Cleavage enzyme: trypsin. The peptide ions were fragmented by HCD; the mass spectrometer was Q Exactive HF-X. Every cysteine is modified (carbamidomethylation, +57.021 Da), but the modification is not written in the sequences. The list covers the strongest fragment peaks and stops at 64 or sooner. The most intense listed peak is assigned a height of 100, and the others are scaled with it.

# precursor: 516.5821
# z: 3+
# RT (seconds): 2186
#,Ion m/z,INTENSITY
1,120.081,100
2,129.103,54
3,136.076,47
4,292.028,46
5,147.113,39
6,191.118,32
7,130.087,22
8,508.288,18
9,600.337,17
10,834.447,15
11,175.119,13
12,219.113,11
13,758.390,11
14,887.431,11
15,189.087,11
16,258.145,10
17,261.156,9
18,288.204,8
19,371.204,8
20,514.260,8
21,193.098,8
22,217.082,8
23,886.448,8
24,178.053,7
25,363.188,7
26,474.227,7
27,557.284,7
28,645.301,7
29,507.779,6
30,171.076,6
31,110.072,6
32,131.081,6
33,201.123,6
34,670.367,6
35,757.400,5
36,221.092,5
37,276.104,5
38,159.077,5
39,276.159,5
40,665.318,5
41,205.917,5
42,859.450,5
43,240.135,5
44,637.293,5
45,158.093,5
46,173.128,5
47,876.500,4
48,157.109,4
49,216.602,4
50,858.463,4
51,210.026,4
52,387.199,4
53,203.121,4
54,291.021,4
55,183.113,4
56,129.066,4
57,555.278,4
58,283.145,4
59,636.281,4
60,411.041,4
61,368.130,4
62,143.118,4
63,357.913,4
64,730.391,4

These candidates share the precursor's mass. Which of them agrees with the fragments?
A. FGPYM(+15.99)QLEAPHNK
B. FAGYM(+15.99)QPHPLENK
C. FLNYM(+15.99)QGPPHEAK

FAGYM(+15.99)QPHPLENK, listed as B. Match counts for b and y ions: 3 for A, 8 for B and 2 for C.

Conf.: 0.99
Explained peaks:
immonium H 110.07
immonium F 120.08
AG internal 129.07
y1-H2O 129.10
y1-NH3 130.09
y2 2+ 131.08
immonium Y 136.08
y1 147.11
a2 191.12
GY-CO internal 193.10
b2 219.11
GY internal 221.09
y2 261.16
M(+15.99)Q internal 276.10
GYM(+15.99) internal 368.13
y9 2+ 555.28
y5 600.34
y11 2+ 665.32
y7 834.45